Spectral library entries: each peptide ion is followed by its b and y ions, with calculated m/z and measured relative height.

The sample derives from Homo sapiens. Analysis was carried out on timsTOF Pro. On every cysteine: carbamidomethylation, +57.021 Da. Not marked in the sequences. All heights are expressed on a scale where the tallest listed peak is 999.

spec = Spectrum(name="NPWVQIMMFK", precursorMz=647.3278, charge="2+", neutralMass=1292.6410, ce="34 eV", peakList=[(294.181,301,"y(2)"),(398.182,250,"b(3)"),(425.222,349,"y(3)"),(497.251,624,"b(4)"),(556.262,306,"y(4)"),(625.309,538,"b(5)"),(669.346,250,"y(5)"),(738.393,185,"b(6)"),(797.405,999,"y(6)"),(869.434,491,"b(7)"),(896.473,250,"y(7)"),(1000.474,241,"b(8)"),(1082.553,194,"y(8)"),(1179.605,258,"y(9)")])

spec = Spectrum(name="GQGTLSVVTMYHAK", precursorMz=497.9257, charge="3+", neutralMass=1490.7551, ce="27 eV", peakList=[(355.209,558,"y(3)"),(425.218,538,"y(7)^2"),(457.241,565,"b(5)"),(518.268,999,"y(9)^2"),(518.272,586,"y(4)"),(625.334,655,"y(11)^2"),(649.313,909,"y(5)"),(750.360,737,"y(6)"),(849.429,717,"y(7)"),(948.497,248,"y(8)"),(1035.529,372,"y(9)")])

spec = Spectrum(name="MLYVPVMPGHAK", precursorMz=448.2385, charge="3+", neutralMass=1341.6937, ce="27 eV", peakList=[(245.132,826,"b(2)"),(255.145,127,"y(5)^2"),(355.209,309,"y(3)"),(408.195,917,"b(3)"),(412.230,318,"y(4)"),(507.264,336,"b(4)"),(509.283,872,"y(5)"),(640.324,518,"y(6)"),(703.385,999,"b(6)"),(739.392,654,"y(7)"),(836.445,518,"y(8)")])

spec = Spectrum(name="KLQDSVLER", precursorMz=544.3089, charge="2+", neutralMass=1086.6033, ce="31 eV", peakList=[(304.162,375,"y(2)"),(370.245,354,"b(3)"),(417.246,341,"y(3)"),(485.272,273,"b(4)"),(516.314,280,"y(4)"),(603.346,341,"y(5)"),(671.372,108,"b(6)"),(718.373,354,"y(6)"),(846.432,999,"y(7)"),(913.499,327,"b(8)"),(959.516,334,"y(8)")])

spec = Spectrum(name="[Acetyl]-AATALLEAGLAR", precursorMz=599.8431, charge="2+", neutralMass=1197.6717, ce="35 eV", peakList=[(357.177,999,"b(4)"),(416.262,618,"y(4)"),(470.261,392,"b(5)"),(487.299,516,"y(5)"),(616.341,451,"y(6)"),(729.425,929,"y(7)"),(842.509,338,"y(8)"),(913.547,370,"y(9)"),(1014.594,376,"y(10)")])

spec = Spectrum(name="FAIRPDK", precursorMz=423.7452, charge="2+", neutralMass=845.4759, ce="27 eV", peakList=[(219.113,103,"b(2)"),(262.140,116,"y(2)"),(359.193,177,"y(3)"),(488.298,93,"b(4)"),(515.294,160,"y(4)"),(585.351,93,"b(5)"),(628.378,473,"y(5)"),(699.415,999,"y(6)"),(700.378,54,"b(6)")])

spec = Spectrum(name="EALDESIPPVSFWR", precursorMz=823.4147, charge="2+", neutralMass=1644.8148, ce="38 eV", peakList=[(645.273,841,"b(6)"),(758.357,330,"b(7)"),(791.420,71,"y(6)"),(888.473,999,"y(7)"),(1001.557,598,"y(8)"),(1332.658,440,"y(11)")])

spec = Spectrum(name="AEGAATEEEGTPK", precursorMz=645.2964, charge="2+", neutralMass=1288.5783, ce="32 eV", peakList=[(244.166,703,"y(2)"),(258.108,633,"b(3)"),(345.213,859,"y(3)"),(402.235,584,"y(4)"),(501.230,830,"b(6)"),(531.277,295,"y(5)"),(660.320,295,"y(6)"),(759.316,774,"b(8)"),(789.362,387,"y(7)"),(890.410,689,"y(8)"),(961.447,999,"y(9)"),(1032.484,654,"y(10)"),(1089.506,746,"y(11)")])

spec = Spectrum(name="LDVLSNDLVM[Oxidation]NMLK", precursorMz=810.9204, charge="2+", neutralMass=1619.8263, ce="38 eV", peakList=[(229.118,781,"b(2)"),(328.187,628,"b(3)"),(505.280,435,"y(4)"),(642.346,999,"b(6)"),(652.316,314,"y(5)"),(751.384,701,"y(6)"),(757.373,185,"b(7)"),(979.495,653,"y(8)"),(1180.570,218,"y(10)"),(1293.654,443,"y(11)"),(1507.750,282,"y(13)")])

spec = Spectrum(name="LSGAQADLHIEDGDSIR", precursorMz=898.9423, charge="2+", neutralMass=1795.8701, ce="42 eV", peakList=[(375.235,570,"y(3)"),(457.241,671,"b(5)"),(547.283,991,"y(5)"),(643.305,999,"b(7)"),(662.310,398,"y(6)"),(756.389,421,"b(8)"),(791.353,468,"y(7)"),(893.448,226,"b(9)"),(904.437,367,"y(8)"),(1006.532,414,"b(10)"),(1041.496,640,"y(9)"),(1135.574,343,"b(11)"),(1250.601,570,"b(12)"),(1269.607,671,"y(11)"),(1340.644,507,"y(12)"),(1422.650,624,"b(14)"),(1468.703,164,"y(13)"),(1596.761,172,"y(15)")])

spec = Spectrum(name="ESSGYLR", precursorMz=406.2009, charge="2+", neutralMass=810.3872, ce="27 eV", peakList=[(288.203,215,"y(2)"),(451.266,477,"y(3)"),(508.288,918,"y(4)"),(595.320,999,"y(5)"),(682.352,207,"y(6)")])

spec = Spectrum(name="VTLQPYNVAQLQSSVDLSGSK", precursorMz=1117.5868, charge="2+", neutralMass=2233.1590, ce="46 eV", peakList=[(201.123,116,"b(2)"),(234.145,68,"y(2)"),(291.166,153,"y(3)"),(314.207,100,"b(3)"),(378.198,234,"y(4)"),(442.266,999,"b(4)"),(491.282,304,"y(5)"),(539.319,113,"b(5)"),(606.309,443,"y(6)"),(702.382,244,"b(6)"),(705.378,210,"y(7)"),(792.410,257,"y(8)"),(816.425,411,"b(7)"),(879.442,543,"y(9)"),(915.493,502,"b(8)"),(986.531,260,"b(9)"),(1007.500,402,"y(10)"),(1114.589,200,"b(10)"),(1120.584,323,"y(11)"),(1227.673,89,"b(11)"),(1248.643,220,"y(12)"),(1319.680,254,"y(13)"),(1355.732,113,"b(12)"),(1418.749,84,"y(14)"),(1442.764,34,"b(13)"),(1529.796,18,"b(14)"),(1532.792,35,"y(15)"),(1628.864,15,"b(15)"),(1695.855,31,"y(16)")])

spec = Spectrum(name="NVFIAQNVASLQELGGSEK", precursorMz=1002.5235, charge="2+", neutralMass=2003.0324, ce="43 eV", peakList=[(361.187,999,"b(3)"),(474.271,679,"b(4)"),(477.230,737,"y(5)"),(545.308,813,"b(5)"),(590.314,474,"y(6)"),(673.367,538,"b(6)"),(719.357,711,"y(7)"),(787.410,423,"b(7)"),(847.416,551,"y(8)"),(886.478,384,"b(8)"),(957.515,455,"b(9)"),(960.500,442,"y(9)"),(1047.532,826,"y(10)"),(1118.569,327,"y(11)"),(1157.631,557,"b(11)"),(1217.637,199,"y(12)"),(1285.690,384,"b(12)"),(1331.680,307,"y(13)"),(1414.733,333,"b(13)"),(1459.739,416,"y(14)"),(1530.776,365,"y(15)")])